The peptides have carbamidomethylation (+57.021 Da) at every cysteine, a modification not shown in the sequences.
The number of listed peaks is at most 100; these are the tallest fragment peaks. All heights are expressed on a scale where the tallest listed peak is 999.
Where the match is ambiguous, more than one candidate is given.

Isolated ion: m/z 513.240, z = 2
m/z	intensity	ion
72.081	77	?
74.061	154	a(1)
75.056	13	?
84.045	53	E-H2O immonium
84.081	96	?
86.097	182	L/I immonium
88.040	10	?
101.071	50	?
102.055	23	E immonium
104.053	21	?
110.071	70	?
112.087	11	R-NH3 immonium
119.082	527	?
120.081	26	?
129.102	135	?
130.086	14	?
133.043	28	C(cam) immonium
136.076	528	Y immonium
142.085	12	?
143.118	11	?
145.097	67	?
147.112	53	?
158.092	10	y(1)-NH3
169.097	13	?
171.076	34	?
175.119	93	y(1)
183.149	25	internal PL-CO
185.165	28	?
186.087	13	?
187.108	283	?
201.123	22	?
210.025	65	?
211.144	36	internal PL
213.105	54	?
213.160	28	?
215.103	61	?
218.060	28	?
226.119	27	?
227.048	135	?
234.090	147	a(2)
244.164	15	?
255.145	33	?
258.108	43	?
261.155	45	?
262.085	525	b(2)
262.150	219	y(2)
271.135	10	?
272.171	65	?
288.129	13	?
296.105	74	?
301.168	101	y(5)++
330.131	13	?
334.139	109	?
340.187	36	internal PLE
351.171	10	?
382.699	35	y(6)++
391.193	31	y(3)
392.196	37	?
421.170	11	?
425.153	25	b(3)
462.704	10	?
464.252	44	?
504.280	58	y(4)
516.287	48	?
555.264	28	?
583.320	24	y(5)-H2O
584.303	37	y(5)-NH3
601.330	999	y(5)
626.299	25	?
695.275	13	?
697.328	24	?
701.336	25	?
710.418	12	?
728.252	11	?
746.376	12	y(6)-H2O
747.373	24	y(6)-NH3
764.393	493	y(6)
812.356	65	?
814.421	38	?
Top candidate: TCYPLESR
Estimated probability: 99%
Lower-ranked matches: -
Chemical formula: C43H68N12O15S
Theoretical neutral mass: 1024.4648 Da
Explained intensity: 58%
Bonds covered: 6 of 7
Protein's organism: Homo sapiens
Observed mass: 1024.465 Da
Order not fixed by the main ion series: T1-C2

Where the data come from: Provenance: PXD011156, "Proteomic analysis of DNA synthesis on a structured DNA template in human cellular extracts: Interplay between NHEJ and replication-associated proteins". Taxonomy: Homo sapiens. The study asks which proteins from human cell-free extracts bind a structured single-stranded DNA template containing hairpins during primer extension, and how they affect DNA synthesis. Proteins bound to the template were analysed by proteomics, including conditions with DNA-PKcs inhibition and with double-stranded oligos that sequester the DNA-PK complex. Mass spectrometer: Q Exactive.